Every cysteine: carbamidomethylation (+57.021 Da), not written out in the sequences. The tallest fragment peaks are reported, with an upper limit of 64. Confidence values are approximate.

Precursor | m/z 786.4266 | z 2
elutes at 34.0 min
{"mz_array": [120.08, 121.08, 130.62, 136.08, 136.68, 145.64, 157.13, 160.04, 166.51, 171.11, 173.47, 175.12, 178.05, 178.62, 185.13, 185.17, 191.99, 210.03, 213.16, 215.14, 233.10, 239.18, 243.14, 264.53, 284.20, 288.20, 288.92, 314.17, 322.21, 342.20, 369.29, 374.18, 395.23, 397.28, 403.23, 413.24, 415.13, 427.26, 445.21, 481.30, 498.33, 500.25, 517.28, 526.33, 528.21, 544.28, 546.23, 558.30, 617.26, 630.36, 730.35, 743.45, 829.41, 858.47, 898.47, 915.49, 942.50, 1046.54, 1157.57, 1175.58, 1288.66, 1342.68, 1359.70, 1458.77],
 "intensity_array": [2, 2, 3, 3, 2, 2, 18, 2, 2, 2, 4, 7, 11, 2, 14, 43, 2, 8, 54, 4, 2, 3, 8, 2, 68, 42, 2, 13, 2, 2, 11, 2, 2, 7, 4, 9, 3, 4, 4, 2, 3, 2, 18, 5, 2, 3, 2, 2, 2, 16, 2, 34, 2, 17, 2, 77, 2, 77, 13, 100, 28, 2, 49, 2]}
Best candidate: LVAIEMGDLINDLR
Est. probability: 99%
Elemental formula: C68H118N18O22S
Calculated mass: 1570.8389 Da
Precursor mass error: -0.1 ppm
Matched intensity: 91%
Cleavages seen: 13 of 13
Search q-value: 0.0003
Precursor neutral mass: 1570.839 Da
Fragment annotation:
| m/z | ion |
|---|---|
| 157.13 | internal AI-CO |
| 171.11 | internal VA |
| 175.12 | y1 |
| 185.13 | internal AI |
| 185.17 | a2 |
| 213.16 | b2 |
| 215.14 | internal IE-CO |
| 243.14 | internal IE |
| 284.20 | b3 |
| 288.20 | y2 |
| 314.17 | internal AIE |
| 342.20 | internal DLI |
| 369.29 | a4 |
| 374.18 | internal IEM |
| 397.28 | b4 |
| 403.23 | y3 |
| 413.24 | internal VAIE |
| 445.21 | internal AIEM |
| 498.33 | a5 |
| 500.25 | y4-NH3 |
| 517.28 | y4 |
| 526.33 | b5 |
| 630.36 | y5 |
| 743.45 | y6 |
| 829.41 | b8 |
| 858.47 | y7 |
| 898.47 | y8-NH3 |
| 915.49 | y8 |
| 942.50 | b9 |
| 1046.54 | y9 |
| 1157.57 | y10-H2O |
| 1175.58 | y10 |
| 1288.66 | y11 |
| 1342.68 | y12-NH3 |
| 1359.70 | y12 |
| 1458.77 | y13 |

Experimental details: The sample material stems from Candidatus Kuenenia stuttgartensis. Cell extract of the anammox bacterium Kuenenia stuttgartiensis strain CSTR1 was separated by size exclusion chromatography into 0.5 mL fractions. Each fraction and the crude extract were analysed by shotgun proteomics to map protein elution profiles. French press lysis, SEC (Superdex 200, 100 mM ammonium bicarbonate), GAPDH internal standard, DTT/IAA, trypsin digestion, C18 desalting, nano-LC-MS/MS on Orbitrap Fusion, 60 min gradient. The sample: run type: fraction series; strain: CSTR1; material: cell extract; extract: size exclusion fraction F3 (0.5 mL); fraction: F3. Digestion: trypsin. Tandem mass spectra were obtained on Orbitrap Fusion by means of HCD fragmentation.